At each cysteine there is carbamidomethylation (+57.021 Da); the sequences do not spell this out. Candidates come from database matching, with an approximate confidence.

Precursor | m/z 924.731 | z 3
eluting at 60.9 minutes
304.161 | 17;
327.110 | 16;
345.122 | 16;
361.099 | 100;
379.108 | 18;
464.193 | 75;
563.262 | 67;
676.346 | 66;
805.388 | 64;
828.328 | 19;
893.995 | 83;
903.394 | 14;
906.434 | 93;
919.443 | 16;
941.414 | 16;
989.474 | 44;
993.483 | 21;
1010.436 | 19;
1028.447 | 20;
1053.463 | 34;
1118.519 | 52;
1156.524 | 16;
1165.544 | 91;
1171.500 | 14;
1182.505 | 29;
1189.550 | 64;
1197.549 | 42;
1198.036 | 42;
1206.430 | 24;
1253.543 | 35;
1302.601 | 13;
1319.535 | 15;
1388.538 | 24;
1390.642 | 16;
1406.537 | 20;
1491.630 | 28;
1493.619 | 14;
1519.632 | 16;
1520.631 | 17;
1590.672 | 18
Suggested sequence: MSCPSCPDRDISIAEM(ox)TELVCER (prob. 0.99)
Calculated mass: 2771.1693 Da; Bond coverage: 14 of 22; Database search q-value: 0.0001; Observed mass: 2771.171 Da; Order taken from the database: M1-C3, P4-D8, R9-D10, E22-R23
Fragment matches: y2 304.161 | y3 464.193 | y4 563.262 | y5 676.346 | y6 805.388 | y7 906.434 | y8 1053.463 | y9 1182.505 | y10 1253.543 | y15 2+ 919.443 | y20 2+ 1197.549 | b3 379.108 | b10 1206.430 | b11 1319.535 | b12 1406.537 | b13 1519.632 | b14 1590.672 | y8-CH4SO 989.474 | y9-CH4SO 1118.519 | y10-CH4SO 1189.550 | y20-CH4SO 2+ 1165.544 | b3-H2O 361.099 | b12-H2O 1388.538 | a13 1491.630 | prec-CH4SO 3+ 903.394 | internal-SCP-H2O 327.110 | internal-SCP 345.122 | b13 iso1 1520.631

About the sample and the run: The material is from Dreissena polymorpha. The sample was digested using trypsin. Mass spectrometer used: Q Exactive HF.